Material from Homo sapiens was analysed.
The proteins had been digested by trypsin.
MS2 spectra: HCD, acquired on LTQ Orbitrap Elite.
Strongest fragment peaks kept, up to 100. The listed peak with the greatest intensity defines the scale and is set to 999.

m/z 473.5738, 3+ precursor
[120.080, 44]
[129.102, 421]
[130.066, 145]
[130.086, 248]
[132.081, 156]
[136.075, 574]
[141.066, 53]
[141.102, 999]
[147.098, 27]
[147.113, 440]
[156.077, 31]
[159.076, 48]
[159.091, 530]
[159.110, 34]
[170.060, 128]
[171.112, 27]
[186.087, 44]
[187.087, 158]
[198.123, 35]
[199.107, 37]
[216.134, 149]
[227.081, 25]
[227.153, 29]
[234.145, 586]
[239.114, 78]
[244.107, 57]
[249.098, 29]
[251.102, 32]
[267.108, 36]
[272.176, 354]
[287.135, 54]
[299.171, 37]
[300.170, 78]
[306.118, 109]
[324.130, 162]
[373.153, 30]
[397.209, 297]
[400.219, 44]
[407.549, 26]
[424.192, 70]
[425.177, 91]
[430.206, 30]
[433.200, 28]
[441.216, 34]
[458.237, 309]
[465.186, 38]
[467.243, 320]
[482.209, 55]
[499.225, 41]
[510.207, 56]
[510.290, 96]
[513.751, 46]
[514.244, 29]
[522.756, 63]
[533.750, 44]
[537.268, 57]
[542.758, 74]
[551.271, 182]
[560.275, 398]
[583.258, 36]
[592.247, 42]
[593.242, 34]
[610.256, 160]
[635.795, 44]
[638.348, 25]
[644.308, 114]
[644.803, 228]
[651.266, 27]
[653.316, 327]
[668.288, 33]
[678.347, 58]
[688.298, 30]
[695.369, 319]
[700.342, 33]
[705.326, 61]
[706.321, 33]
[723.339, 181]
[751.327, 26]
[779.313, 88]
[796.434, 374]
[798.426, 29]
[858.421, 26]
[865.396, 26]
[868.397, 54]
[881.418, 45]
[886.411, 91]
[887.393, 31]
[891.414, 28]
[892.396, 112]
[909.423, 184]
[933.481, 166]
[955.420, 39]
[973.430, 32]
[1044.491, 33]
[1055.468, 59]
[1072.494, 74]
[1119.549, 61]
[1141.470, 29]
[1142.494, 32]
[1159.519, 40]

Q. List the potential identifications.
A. LWGEHTGQLYSK (almost certain)

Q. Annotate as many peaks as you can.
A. [(147.113, "y1"), (234.145, "y2"), (397.209, "y3"), (199.107, "y3^2+"), (510.290, "y4"), (638.348, "y5"), (695.369, "y6"), (933.481, "y8"), (467.243, "y8^2+"), (1119.549, "y10"), (560.275, "y10^2+"), (653.316, "y11^2+"), (300.170, "b2"), (909.423, "b8"), (129.102, "y1-18"), (130.086, "y1-17"), (216.134, "y2-18"), (678.347, "y6-17"), (458.237, "y8-18^2+"), (522.756, "y9-18^2+"), (551.271, "y10-18^2+"), (644.308, "y11-18^2+"), (644.803, "y11-17^2+"), (706.321, "b6-18"), (891.414, "b8-18"), (892.396, "b8-17"), (272.176, "a2"), (141.066, "TG-18 internal"), (159.076, "TG internal"), (186.087, "GQ internal"), (239.114, "HT internal"), (244.107, "WG internal"), (249.098, "EH-18 internal"), (251.102, "YS internal"), (267.108, "EH internal"), (287.135, "TGQ internal"), (299.171, "GQL internal"), (306.118, "GEH-18 internal"), (324.130, "GEH internal"), (373.153, "WGE internal"), (400.219, "TGQL internal"), (424.192, "HTGQ internal"), (425.177, "GEHT internal"), (510.207, "WGEH internal"), (136.075, "Y immonium"), (159.091, "W immonium")]

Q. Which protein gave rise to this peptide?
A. Apolipoprotein B-100 (APOB, P04114), residues 1919 to 1930.

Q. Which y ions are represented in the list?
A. y1, y2, y3, y4, y5, y6, y8, y10 and y11.